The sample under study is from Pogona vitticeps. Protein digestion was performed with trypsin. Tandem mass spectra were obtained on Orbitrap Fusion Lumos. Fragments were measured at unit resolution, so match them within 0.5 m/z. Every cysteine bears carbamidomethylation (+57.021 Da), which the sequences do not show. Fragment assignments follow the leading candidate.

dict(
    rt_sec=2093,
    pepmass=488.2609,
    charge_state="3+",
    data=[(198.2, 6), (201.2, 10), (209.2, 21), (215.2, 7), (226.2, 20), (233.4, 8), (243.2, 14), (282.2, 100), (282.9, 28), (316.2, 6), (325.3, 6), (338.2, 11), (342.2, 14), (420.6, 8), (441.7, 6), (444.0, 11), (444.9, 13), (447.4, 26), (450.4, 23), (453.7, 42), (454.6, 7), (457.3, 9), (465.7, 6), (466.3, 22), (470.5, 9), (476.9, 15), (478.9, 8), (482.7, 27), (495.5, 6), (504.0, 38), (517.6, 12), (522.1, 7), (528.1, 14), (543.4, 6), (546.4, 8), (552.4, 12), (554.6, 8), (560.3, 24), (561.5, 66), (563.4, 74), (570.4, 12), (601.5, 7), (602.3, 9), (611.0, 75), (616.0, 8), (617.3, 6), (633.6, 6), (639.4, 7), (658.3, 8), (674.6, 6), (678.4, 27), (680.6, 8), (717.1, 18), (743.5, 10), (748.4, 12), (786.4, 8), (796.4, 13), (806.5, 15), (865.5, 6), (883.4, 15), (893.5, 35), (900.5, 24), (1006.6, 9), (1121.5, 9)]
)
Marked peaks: y2 +YR (338.2), y3 +K (466.3), y4 +P (563.4), y4^2 (282.2), y5 +D (678.4), y6 +Q (806.5), y7 +S (893.5), y7^2 (447.4), y8 +L (1006.6), y8^2 (504.0), y9 +D (1121.5), y9^2 (561.5), y10^2 +V (611.0), b2 +NK (243.2), b3 +V (342.2), b4 +D (457.3), b5 +L (570.4), b8 +SQD (900.5), y4-17 (546.4), b2-17 (226.2), b3-17 (325.3), b6-18 (639.4), b8-17 (883.4), a2 (215.2), b5-18 or y9-18^2 (552.4)
Peptide matches:
- NKVDLSQDPKYR - confident
Calculated mass: 1461.7576 Da; Mass error: +2.2 ppm; Share of listed intensity explained: 59%; Protein: Myosin-binding protein C, cardiac-type (MYBPC3, A0ABM5F9V1); Protein's organism: Pogona vitticeps; Neutral mass: 1461.761 Da